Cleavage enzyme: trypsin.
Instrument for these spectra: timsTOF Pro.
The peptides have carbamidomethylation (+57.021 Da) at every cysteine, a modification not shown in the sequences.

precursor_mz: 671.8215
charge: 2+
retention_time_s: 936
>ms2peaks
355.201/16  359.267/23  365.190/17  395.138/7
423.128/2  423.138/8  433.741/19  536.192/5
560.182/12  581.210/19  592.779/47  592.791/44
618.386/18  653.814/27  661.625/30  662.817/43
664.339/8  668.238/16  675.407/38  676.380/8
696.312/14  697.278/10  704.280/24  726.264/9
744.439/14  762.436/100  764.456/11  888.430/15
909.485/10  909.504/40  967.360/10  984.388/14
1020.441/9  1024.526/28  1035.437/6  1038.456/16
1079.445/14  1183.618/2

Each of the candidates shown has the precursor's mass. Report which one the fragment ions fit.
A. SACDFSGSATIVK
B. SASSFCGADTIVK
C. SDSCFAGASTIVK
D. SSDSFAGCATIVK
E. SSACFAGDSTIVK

Choose A, SACDFSGSATIVK.

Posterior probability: 0.99
Fragment ions: y3 at 359.27, int. CDF at 423.14, b5 at 581.21, y11^2 at 592.78, y6 at 618.39, prec-H2O^2 at 662.82, b6 at 668.24, y7 at 675.41, y8-H2O at 744.44, y8 at 762.44, y9 at 909.50, b10 at 984.39, y10 at 1024.53, b11-H2O at 1079.45